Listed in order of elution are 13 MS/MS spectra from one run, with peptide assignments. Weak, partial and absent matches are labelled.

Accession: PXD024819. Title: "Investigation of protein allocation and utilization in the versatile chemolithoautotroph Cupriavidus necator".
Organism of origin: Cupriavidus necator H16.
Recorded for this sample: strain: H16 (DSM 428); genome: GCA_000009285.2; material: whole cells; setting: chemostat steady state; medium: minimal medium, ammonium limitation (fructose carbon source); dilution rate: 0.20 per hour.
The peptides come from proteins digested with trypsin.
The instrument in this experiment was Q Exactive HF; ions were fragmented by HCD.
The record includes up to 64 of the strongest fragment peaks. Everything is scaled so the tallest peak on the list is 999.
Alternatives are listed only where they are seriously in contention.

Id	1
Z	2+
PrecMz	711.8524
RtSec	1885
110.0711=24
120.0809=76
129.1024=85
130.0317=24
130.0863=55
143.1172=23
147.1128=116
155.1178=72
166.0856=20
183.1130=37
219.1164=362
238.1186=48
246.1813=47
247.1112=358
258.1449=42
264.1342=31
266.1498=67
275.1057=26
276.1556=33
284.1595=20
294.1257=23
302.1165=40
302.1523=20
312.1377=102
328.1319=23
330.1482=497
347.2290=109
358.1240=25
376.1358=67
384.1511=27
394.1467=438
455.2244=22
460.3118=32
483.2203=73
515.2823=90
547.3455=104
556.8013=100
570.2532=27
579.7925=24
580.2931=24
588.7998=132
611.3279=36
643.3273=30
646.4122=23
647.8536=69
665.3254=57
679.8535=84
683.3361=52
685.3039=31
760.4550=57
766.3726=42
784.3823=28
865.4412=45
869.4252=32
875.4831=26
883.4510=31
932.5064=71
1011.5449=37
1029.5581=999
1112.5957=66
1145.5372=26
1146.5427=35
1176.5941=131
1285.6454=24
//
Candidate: RHEFDLAFEEK selected as M+2 (0.30)
Precursor neutral mass: 1421.690 Da (M+2 peak)
Peak annotations:
110.0711: H immonium
120.0809: F immonium
129.1024: y1-H2O
130.0863: y1-NH3
147.1128: y1
258.1449: y2-H2O
276.1556: y2
685.3039: b5
869.4252: b7
1145.5372: b9
1146.5427: b9 isotope

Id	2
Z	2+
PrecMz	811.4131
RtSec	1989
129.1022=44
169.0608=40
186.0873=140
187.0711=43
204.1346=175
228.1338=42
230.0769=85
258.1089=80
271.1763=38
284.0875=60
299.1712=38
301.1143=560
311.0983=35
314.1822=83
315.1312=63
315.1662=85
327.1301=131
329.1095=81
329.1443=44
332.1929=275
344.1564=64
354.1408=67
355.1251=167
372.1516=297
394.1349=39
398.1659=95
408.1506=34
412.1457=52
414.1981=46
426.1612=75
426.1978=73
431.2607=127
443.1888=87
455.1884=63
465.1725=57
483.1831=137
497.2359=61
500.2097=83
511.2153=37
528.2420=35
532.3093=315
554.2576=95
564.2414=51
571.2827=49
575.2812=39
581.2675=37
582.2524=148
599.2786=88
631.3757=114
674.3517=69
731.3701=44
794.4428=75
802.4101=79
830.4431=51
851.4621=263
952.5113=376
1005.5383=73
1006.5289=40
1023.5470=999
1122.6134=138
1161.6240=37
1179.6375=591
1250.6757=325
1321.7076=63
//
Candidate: ANDAAGVATGYVTVQGK (0.98)
Calculated monoisotopic mass: 1620.8107 Da; Share of listed intensity explained: 84%; Bond coverage: 14 of 16; Precursor neutral mass: 1620.812 Da; Residues whose order the peaks leave open: A1-N2, G16-K17
Peak annotations:
129.1022: y1-H2O
169.0608: b2-NH3
186.0873: b2
187.0711: internal DA
204.1346: y2
228.1338: internal VQ
230.0769: internal ND
258.1089: internal DAA
284.0875: b3-NH3
299.1712: internal AAGV
301.1143: b3
314.1822: y3-H2O
315.1312: internal DAAG
315.1662: y3-NH3
332.1929: y3
344.1564: a4
354.1408: b4-H2O
355.1251: b4-NH3
372.1516: b4
426.1612: b5-NH3
431.2607: y4
443.1888: b5
483.1831: b6-NH3
500.2097: b6
532.3093: y5
571.2827: a7
581.2675: b7-H2O
582.2524: b7-NH3
599.2786: b7
631.3757: y6
794.4428: y7
802.4101: precursor-H2O(2+)
851.4621: y8
952.5113: y9
1005.5383: y10-H2O
1006.5289: y10-NH3
1023.5470: y10
1122.6134: y11
1161.6240: y12-H2O
1179.6375: y12
1250.6757: y13
1321.7076: y14

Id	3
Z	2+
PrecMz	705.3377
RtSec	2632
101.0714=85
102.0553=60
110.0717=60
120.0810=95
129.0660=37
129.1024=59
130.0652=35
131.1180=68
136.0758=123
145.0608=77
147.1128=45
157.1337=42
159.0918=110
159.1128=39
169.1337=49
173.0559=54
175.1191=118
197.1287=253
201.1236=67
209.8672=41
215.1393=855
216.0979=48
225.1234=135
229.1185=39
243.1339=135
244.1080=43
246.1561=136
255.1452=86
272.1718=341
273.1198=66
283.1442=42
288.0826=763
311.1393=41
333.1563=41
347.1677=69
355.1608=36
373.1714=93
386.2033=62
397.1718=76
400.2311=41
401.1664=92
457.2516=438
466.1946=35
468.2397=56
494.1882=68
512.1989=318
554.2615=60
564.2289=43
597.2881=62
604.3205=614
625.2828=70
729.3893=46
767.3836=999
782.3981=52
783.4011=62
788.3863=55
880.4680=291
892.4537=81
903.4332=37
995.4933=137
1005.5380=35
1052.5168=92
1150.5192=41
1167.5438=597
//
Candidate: ELN[Deamidated]GDIYFGQPR (0.99)
Calculated monoisotopic mass: 1408.6623 Da; Share of listed intensity explained: 77%; Bond coverage: 10 of 11; Precursor neutral mass: 1408.661 Da; Residues whose order the peaks leave open: E1-L2
Peak annotations:
101.0714: Q immonium
102.0553: a1
120.0810: F immonium
136.0758: Y immonium
145.0608: internal N[Deamidated]G-CO
173.0559: internal N[Deamidated]G
175.1191: y1
201.1236: internal LN[Deamidated]-CO
215.1393: a2
225.1234: b2-H2O
229.1185: internal LN[Deamidated]
243.1339: b2
255.1452: y2-NH3
272.1718: y2
283.1442: internal YF-CO
288.0826: internal N[Deamidated]GD
311.1393: internal YF
333.1563: internal FGQ
397.1718: b4-H2O
400.2311: y3
401.1664: internal LN[Deamidated]GD
457.2516: y4
512.1989: b5-H2O
604.3205: y5
625.2828: b6-H2O
767.3836: y6
880.4680: y7
995.4933: y8
1052.5168: y9
1150.5192: y10-NH3
1167.5438: y10

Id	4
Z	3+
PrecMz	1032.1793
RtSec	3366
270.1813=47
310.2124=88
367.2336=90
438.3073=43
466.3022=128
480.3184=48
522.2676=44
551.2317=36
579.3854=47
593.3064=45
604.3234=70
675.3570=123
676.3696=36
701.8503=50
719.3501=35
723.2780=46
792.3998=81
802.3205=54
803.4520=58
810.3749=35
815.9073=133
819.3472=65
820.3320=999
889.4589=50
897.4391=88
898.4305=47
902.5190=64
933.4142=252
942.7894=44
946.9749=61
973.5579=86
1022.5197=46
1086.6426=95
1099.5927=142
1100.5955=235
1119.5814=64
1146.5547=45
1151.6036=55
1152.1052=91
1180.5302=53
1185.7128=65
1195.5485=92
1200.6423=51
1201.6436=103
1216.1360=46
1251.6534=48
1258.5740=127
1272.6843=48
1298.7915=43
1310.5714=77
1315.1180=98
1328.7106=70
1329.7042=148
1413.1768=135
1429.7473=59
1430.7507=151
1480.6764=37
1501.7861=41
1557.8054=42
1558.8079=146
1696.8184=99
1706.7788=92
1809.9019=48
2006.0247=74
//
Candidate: LGVPVIGVVDTNHSPEGIDYVIPGN[Deamidated]DDSSK (0.85)
Calculated monoisotopic mass: 3093.5142 Da; Share of listed intensity explained: 43%; Bond coverage: 13 of 29; Precursor neutral mass: 3093.516 Da; Residues whose order the peaks leave open: L1-V3, G7-V8, V9-S14, P15-E16, G17-I18, Y20-V21, G24-N25, D26-K30
Peak annotations:
270.1813: b3
310.2124: internal PVI
367.2336: b4
438.3073: a5
466.3022: b5
551.2317: y5
579.3854: b6
723.2780: y7
802.3205: y8-H2O
820.3320: y8
933.4142: y9
1180.5302: y22(2+)
1195.5485: y11
1258.5740: y24(2+)
1310.5714: y12
1315.1180: y25(2+)
1413.1768: y27(2+)
1480.6764: y14
1706.7788: y16

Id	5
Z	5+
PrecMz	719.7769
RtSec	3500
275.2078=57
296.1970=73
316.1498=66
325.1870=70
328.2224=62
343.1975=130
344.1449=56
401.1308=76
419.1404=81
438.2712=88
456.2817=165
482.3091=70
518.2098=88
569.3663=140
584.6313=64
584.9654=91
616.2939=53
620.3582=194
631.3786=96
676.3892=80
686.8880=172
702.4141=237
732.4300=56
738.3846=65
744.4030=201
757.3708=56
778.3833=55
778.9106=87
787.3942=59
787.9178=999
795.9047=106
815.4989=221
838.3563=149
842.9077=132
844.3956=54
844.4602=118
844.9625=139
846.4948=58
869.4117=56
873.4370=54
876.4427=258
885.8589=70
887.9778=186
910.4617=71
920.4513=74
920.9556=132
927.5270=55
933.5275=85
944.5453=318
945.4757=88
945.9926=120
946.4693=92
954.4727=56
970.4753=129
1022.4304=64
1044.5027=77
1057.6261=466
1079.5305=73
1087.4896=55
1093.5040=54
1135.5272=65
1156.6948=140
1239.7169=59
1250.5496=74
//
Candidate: LLTQIYNESGKVEDLDSLSDSEVLELAENLKK selected as M+2 (0.99)
Calculated monoisotopic mass: 3591.8407 Da; Share of listed intensity explained: 59%; Bond coverage: 18 of 31; Precursor neutral mass: 3593.848 Da (M+2 peak); Residues whose order the peaks leave open: L1-T3, N7-E13, L15-D16, S21-E22, E28-L30
Peak annotations:
275.2078: y2
316.1498: internal LDS
328.2224: b3
343.1975: y6-NH3(2+)
344.1449: internal VED
419.1404: internal SDSE
438.2712: b4-H2O
456.2817: b4
569.3663: b5
631.3786: y5
686.8880: y12(2+)
702.4141: y6
732.4300: b6
738.3846: b13(2+)
744.4030: y13(2+)
778.9106: y14-H2O(2+)
787.3942: b14-NH3(2+)
787.9178: y14(2+)
795.9047: b14(2+)
815.4989: y7
844.4602: y15(2+)
844.9625: y15(2+) isotope
887.9778: y16(2+)
944.5453: y8
954.4727: y26(3+)
1057.6261: y9
1156.6948: y10

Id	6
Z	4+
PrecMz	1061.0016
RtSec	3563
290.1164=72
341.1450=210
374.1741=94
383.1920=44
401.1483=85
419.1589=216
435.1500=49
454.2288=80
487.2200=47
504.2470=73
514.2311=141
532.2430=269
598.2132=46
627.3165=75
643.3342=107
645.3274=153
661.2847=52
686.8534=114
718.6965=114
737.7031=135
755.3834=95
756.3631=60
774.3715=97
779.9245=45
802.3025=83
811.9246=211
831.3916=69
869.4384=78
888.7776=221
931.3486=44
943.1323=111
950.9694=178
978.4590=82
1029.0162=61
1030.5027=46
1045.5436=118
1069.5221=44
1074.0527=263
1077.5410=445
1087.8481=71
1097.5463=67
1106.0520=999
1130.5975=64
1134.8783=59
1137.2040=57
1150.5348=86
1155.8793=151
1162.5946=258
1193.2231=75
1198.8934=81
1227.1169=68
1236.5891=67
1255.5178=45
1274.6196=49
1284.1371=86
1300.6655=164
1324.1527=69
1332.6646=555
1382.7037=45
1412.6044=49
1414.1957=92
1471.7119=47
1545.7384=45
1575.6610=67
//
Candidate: SAMELLEGFGDFDYPNEIGPGVYDIHSPRVPSVQAM[Oxidation]ER selected as M+2 (0.98)
Calculated monoisotopic mass: 4237.9725 Da; Share of listed intensity explained: 90%; Bond coverage: 23 of 37; Precursor neutral mass: 4239.977 Da (M+2 peak); Residues whose order the peaks leave open: S1-M3, G10-D11, G21-V22, P28-R38
Peak annotations:
290.1164: b3
341.1450: internal PNE
374.1741: internal MEL
401.1483: b4-H2O
419.1589: b4
435.1500: internal GDFD
454.2288: internal PNEI
504.2470: a5
514.2311: b5-H2O
532.2430: b5
627.3165: b6-H2O
643.3342: y11(2+)
645.3274: b6
686.8534: y12(2+)
718.6965: y19(3+)
737.7031: y20(3+)
755.3834: y13(2+)
756.3631: b7-H2O
774.3715: b7
779.9245: y14-CH4SO(2+)
811.9246: y14(2+)
831.3916: b8
869.4384: y15(2+)
888.7776: y24(3+)
943.1323: y25(3+)
950.9694: y16(2+)
978.4590: b9
1029.0162: y18(2+)
1030.5027: y27(3+)
1045.5436: y19-CH4SO(2+)
1074.0527: y20-CH4SO(2+)
1077.5410: y19(2+)
1087.8481: y29(3+)
1097.5463: y20-NH3(2+)
1106.0520: y20(2+)
1130.5975: y21-CH4SO(2+)
1155.8793: y31(3+)
1162.5946: y21(2+)
1198.8934: y32(3+)
1227.1169: y22(2+)
1236.5891: y33(3+)
1284.1371: y23(2+)
1300.6655: y24-CH4SO(2+)
1324.1527: y24-NH3(2+)
1332.6646: y24(2+)
1412.6044: b13
1414.1957: y25(2+)
1471.7119: y26(2+)
1575.6610: b14

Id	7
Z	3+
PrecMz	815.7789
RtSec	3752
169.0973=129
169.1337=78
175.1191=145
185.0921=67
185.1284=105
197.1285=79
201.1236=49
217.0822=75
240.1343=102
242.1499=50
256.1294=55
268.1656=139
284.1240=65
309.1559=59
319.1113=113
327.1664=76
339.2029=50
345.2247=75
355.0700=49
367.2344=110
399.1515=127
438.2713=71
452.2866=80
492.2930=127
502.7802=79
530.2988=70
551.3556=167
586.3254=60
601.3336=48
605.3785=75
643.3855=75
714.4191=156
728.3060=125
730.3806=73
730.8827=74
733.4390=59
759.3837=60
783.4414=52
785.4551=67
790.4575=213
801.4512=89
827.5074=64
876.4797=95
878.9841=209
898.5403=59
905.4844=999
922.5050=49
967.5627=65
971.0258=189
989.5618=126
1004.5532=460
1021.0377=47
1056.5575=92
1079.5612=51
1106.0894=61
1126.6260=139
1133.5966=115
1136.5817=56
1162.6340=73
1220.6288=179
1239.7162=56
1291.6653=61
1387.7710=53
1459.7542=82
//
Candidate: IAPVAVYLASPAASEVN[Deamidated]GQIFAVR selected as M+1 (0.90)
Calculated monoisotopic mass: 2443.3111 Da; Share of listed intensity explained: 67%; Bond coverage: 18 of 23; Precursor neutral mass: 2444.315 Da (M+1 peak); Residues whose order the peaks leave open: I1-A2, P3-A5, P11-A12, A22-V23
Peak annotations:
169.0973: internal AP
169.1337: internal PV-CO
175.1191: y1
185.0921: internal SP
185.1284: b2
197.1285: internal PV
217.0822: internal SE
240.1343: internal PAA
242.1499: internal QI
256.1294: internal ASP
268.1656: internal APV
327.1664: internal ASPA
339.2029: internal APVA
345.2247: y3
367.2344: internal PVAV
452.2866: b5
492.2930: y4
502.7802: y9(2+)
530.2988: internal PVAVY
551.3556: b6
605.3785: y5
643.3855: internal PVAVYL
714.4191: b7
730.3806: y14(2+)
730.8827: y14(2+) isotope
733.4390: y6
790.4575: y7
827.5074: b8
898.5403: b9
905.4844: y8
967.5627: b10-H2O
1004.5532: y9
1133.5966: y10
1220.6288: y11
1291.6653: y12
1459.7542: y14

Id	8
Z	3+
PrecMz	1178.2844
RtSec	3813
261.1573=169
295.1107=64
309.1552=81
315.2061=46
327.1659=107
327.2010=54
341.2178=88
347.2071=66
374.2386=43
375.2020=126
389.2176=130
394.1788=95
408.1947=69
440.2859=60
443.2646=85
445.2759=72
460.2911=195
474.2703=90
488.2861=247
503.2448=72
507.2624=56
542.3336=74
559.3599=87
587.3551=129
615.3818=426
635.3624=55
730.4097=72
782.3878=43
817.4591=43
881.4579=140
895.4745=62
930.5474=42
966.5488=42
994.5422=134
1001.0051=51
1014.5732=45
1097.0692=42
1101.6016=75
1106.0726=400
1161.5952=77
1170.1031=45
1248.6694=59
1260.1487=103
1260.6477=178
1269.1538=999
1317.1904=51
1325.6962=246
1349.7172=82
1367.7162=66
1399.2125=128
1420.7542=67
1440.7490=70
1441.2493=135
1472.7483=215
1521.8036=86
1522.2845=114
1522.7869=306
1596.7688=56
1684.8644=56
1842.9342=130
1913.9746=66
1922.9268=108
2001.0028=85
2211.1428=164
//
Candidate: LFAGVVFM[Oxidation]LPTQPLSAGTYTATFSGARN[Deamidated]GIAINK selected as M+2 (0.90)
Calculated monoisotopic mass: 3529.8279 Da; Share of listed intensity explained: 87%; Bond coverage: 23 of 33; Precursor neutral mass: 3531.831 Da (M+2 peak); Residues whose order the peaks leave open: L1-F2, A3-G4, P10-T11, P13-L14, G17-T18, G25-R27, G29-I30, I32-K34
Peak annotations:
261.1573: b2
295.1107: internal FM[Oxidation]
309.1552: internal PTQ-H2O
327.1659: internal PTQ
327.2010: internal AGVV
374.2386: y3
375.2020: internal FAGV
389.2176: b4
394.1788: internal VFM[Oxidation]
408.1947: internal FM[Oxidation]L
445.2759: y4
460.2911: a5
488.2861: b5
507.2624: internal VFM[Oxidation]L
559.3599: a6
587.3551: b6
615.3818: y6
730.4097: y7
817.4591: b8-CH4SO
881.4579: b8
930.5474: b9-CH4SO
966.5488: a9
994.5422: b9
1001.0051: y20(2+)
1014.5732: y10
1097.0692: y22-H2O(2+)
1101.6016: y11
1106.0726: y22(2+)
1161.5952: y23-NH3(2+)
1170.1031: y23(2+)
1248.6694: y12
1260.1487: y25-H2O(2+)
1260.6477: y25-NH3(2+)
1269.1538: y25(2+)
1317.1904: y26-NH3(2+)
1325.6962: y26(2+)
1349.7172: y13
1399.2125: y27(2+)
1420.7542: y14
1440.7490: y28-CH4SO(2+)
1441.2493: y28-CH4SO(2+) isotope
1472.7483: y28(2+)
1521.8036: y15
1522.2845: y29(2+)
1522.7869: y29(2+) isotope
1684.8644: y16
1842.9342: y18
1913.9746: y19
2001.0028: y20
2211.1428: y22

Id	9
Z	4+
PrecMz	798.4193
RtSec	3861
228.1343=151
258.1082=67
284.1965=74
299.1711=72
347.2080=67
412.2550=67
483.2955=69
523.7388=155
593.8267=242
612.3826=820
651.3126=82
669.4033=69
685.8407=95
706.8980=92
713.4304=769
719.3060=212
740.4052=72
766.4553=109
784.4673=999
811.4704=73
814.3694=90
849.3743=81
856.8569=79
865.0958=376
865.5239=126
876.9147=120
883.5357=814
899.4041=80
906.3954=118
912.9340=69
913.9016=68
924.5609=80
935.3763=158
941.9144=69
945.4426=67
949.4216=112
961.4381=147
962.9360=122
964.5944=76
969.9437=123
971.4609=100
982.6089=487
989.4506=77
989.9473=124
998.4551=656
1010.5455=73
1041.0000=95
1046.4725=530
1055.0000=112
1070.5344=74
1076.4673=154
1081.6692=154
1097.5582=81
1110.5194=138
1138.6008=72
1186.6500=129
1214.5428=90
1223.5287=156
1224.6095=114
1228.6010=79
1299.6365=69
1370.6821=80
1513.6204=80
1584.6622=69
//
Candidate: LAVQADFEQAVAHAADDADGIVVVATPVAGLR selected as M+1 (0.90)
Calculated monoisotopic mass: 3188.6466 Da; Share of listed intensity explained: 56%; Bond coverage: 12 of 31; Precursor neutral mass: 3189.648 Da (M+1 peak); Residues whose order the peaks leave open: L1-V3, D6-D17, A18-D19, P27-R32
Peak annotations:
228.1343: internal VQ
258.1082: internal EQ
284.1965: b3
299.1711: internal AVQ
412.2550: b4
483.2955: b5
612.3826: y6
713.4304: y7
766.4553: y8-H2O
784.4673: y8
865.5239: y9-H2O
876.9147: b17(2+)
883.5357: y9
961.4381: b19-NH3(2+)
964.5944: y10-H2O
969.9437: b19(2+)
982.6089: y10
989.4506: b20-H2O(2+)
989.9473: b20-NH3(2+)
998.4551: b20(2+)
1055.0000: b21(2+)
1081.6692: y11

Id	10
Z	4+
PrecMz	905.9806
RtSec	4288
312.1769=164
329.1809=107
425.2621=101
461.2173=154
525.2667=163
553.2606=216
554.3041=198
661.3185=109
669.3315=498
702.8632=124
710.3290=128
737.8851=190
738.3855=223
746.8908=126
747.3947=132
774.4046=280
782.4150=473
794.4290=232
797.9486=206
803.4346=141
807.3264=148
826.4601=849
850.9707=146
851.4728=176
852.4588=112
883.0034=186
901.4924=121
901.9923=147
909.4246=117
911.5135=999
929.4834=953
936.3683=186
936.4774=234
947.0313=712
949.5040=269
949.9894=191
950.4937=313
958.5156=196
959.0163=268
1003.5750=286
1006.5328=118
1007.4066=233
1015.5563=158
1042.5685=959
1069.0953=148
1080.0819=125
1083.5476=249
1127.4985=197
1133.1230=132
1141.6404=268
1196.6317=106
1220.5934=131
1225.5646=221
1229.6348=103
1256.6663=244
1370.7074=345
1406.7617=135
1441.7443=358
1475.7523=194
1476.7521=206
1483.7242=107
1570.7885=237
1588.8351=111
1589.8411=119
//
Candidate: VVEFEGIGPGPLC[Carbamidomethyl]GAMLAGLGAEVTLVTRPVAPDAR selected as M+1 (0.90)
Calculated monoisotopic mass: 3618.8902 Da; Share of listed intensity explained: 27%; Bond coverage: 10 of 35; Precursor neutral mass: 3619.893 Da (M+1 peak); Residues whose order the peaks leave open: V1-G6, G8-C13, G14-A15, A22-R36
Peak annotations:
661.3185: b6
774.4046: b7
797.9486: y15(2+)
826.4601: y16(2+)
883.0034: y17(2+)
911.5135: y18(2+)
947.0313: y19(2+)
949.5040: y29(3+)
1003.5750: y20(2+)
1069.0953: y21(2+)
1133.1230: y23(2+)
1483.7242: b15

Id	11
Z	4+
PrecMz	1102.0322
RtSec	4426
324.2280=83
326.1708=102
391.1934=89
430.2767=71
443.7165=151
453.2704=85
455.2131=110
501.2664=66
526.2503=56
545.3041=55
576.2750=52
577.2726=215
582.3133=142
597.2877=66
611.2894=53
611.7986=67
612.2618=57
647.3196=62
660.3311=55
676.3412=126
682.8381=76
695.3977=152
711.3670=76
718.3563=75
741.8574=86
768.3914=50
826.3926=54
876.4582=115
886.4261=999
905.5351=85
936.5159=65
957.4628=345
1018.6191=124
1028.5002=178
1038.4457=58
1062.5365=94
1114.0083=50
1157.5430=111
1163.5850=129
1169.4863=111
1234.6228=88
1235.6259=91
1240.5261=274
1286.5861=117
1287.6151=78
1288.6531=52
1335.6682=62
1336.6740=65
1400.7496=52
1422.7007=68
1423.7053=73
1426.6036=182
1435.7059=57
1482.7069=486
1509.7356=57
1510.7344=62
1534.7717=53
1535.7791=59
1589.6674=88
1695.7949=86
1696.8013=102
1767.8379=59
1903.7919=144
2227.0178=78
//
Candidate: GDNIVHESDAMAWYQGEPLLPLLEELPVEEAAPEDDAALR selected as M+2 (0.90)
Calculated monoisotopic mass: 4402.0951 Da; Share of listed intensity explained: 62%; Bond coverage: 17 of 39; Precursor neutral mass: 4404.100 Da (M+2 peak); Residues whose order the peaks leave open: G1-A10, Q15-E17, P18-L20, P21-L26, P33-E34, A37-R40
Peak annotations:
324.2280: internal PLL
326.1708: internal PVE
430.2767: y4
443.7165: y8(2+)
453.2704: internal EPLL
455.2131: internal PVEE
526.2503: internal PVEEA
545.3041: y5
582.3133: internal PLLEE
597.2877: internal PVEEAA
660.3311: y6
695.3977: internal PLLEEL
741.8574: y14(2+)
886.4261: y8
957.4628: y9
1028.5002: y10
1038.4457: b10
1114.0083: b20(2+)
1157.5430: y11
1169.4863: b11
1240.5261: b12
1286.5861: y12
1426.6036: b13
1482.7069: y14
1509.7356: b27(2+)
1589.6674: b14
1767.8379: y32-NH3(2+)
1903.7919: b17
2227.0178: b20

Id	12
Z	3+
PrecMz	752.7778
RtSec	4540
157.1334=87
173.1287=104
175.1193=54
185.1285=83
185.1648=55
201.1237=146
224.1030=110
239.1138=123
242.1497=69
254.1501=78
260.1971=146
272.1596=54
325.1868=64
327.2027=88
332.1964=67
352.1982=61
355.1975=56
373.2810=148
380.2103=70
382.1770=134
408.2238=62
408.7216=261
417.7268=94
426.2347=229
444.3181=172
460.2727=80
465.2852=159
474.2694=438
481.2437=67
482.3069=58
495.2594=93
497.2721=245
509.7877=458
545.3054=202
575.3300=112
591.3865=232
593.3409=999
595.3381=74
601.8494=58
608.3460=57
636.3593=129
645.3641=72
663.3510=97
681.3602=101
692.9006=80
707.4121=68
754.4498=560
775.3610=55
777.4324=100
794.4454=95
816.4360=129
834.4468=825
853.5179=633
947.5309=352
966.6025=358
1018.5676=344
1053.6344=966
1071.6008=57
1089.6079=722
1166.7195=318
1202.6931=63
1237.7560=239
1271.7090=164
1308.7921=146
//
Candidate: HTLLQPSGLAAISLVYFALLK selected as M+1 (0.99)
Calculated monoisotopic mass: 2254.3089 Da; Share of listed intensity explained: 91%; Bond coverage: 17 of 20; Precursor neutral mass: 2255.312 Da (M+1 peak); Residues whose order the peaks leave open: H1-T2, P6-S7, L20-K21
Peak annotations:
157.1334: internal LA-CO
173.1287: internal IS-CO
185.1285: internal LA
201.1237: internal IS
239.1138: b2
242.1497: internal LQ
254.1501: internal AIS-H2O
260.1971: y2
272.1596: internal AIS
332.1964: internal FAL
352.1982: b3
355.1975: internal PSGL
373.2810: y3
380.2103: b7-H2O(2+)
382.1770: internal YFA
408.7216: b8-H2O(2+)
417.7268: b8(2+)
426.2347: internal LQPS
444.3181: y4
465.2852: b4
474.2694: b9(2+)
481.2437: internal VYFA
495.2594: internal YFAL
497.2721: internal PSGLAA
509.7877: b10(2+)
545.3054: b11(2+)
575.3300: b5-H2O
591.3865: y5
593.3409: b5
601.8494: b12(2+)
636.3593: b13-H2O(2+)
645.3641: b13(2+)
692.9006: b14-H2O(2+)
754.4498: y6
777.4324: b7
816.4360: b8-H2O
834.4468: b8
853.5179: y7
947.5309: b9
966.6025: y8
1018.5676: b10
1053.6344: y9
1071.6008: b11-H2O
1089.6079: b11
1166.7195: y10
1202.6931: b12
1237.7560: y11
1271.7090: b13-H2O
1308.7921: y12

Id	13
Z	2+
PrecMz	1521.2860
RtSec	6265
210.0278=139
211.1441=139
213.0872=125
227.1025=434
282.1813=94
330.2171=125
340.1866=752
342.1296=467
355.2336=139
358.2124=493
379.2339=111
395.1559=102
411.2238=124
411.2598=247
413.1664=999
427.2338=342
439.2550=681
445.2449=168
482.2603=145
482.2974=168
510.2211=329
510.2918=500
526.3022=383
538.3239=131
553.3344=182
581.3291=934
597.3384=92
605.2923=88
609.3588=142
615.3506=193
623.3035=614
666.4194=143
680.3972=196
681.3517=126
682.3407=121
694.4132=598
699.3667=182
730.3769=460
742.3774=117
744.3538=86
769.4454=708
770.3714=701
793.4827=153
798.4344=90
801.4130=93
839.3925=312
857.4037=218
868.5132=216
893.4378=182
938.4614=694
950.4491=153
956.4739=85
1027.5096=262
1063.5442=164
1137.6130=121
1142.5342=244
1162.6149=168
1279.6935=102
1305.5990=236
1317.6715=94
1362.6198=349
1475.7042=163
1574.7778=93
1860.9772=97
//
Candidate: [Delta:H(2)C(2)]-DAEAPIFSVADYGLVGDLNTVVPELVAALG (0.90)
Calculated monoisotopic mass: 3040.5645 Da; Share of listed intensity explained: 68%; Bond coverage: 16 of 29; Precursor neutral mass: 3040.557 Da; Residues whose order the peaks leave open: D1-A2, G16-V21, P23-G30
Peak annotations:
211.1441: internal PI
213.0872: b2
227.1025: internal PE
282.1813: internal API
340.1866: internal PEL
342.1296: b3
355.2336: internal LVAA
358.2124: internal PIF
395.1559: b4-H2O
411.2238: internal EAPI
413.1664: b4
439.2550: internal VPEL
445.2449: internal PIFS
510.2211: b5
510.2918: internal PELVA
581.3291: internal PELVAA
605.2923: b6-H2O
615.3506: internal PIFSVA
623.3035: b6
742.3774: a7
769.4454: y8
770.3714: b7
839.3925: b8-H2O
857.4037: b8
868.5132: y9
938.4614: b9-H2O
956.4739: b9
1027.5096: b10
1142.5342: b11
1305.5990: b12
1362.6198: b13
1475.7042: b14
1574.7778: b15